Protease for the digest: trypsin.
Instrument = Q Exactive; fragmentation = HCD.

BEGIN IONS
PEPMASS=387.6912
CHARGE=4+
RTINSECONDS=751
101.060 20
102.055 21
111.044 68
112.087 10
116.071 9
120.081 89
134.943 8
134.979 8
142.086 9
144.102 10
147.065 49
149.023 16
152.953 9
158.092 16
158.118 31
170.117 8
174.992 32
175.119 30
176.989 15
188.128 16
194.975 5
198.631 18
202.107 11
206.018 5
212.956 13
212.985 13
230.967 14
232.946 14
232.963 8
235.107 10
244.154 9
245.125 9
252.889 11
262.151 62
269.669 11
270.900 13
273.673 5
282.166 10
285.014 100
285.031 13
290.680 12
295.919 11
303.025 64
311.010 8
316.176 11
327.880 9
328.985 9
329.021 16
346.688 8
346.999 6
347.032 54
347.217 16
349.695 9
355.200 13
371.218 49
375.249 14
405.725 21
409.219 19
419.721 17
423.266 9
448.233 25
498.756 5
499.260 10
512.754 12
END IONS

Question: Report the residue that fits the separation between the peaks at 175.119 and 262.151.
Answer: Observed 87.032, residue mass 87.032, matched to serine (S).

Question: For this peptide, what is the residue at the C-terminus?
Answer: R = arginine.

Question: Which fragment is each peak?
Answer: y1 at 175.119; y2 at 262.151; y3 at 409.219; b3++ at 290.680; b4++ at 355.200; b5++ at 419.721; b6++ at 448.233; b7++ at 512.754; y1-NH3 at 158.092; y2-NH3 at 245.125; b3-NH3++ at 282.166; b4-NH3++ at 346.688; imm(E) at 102.055; imm(R-NH3) at 112.087; imm(F) at 120.081

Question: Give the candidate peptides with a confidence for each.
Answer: [TMT6plex]-GHREEGEDFSR (confidence 0.99)

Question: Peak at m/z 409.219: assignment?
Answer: That's y3 at m/z 409.219, in other words the last 3 residues (FSR), charge 1+.

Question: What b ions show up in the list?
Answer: b3, b4, b5, b6 and b7.

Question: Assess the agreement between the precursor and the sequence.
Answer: The calculated value is m/z 387.6905, and the resulting error is +1.9 ppm.

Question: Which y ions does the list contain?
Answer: y1, y2 and y3.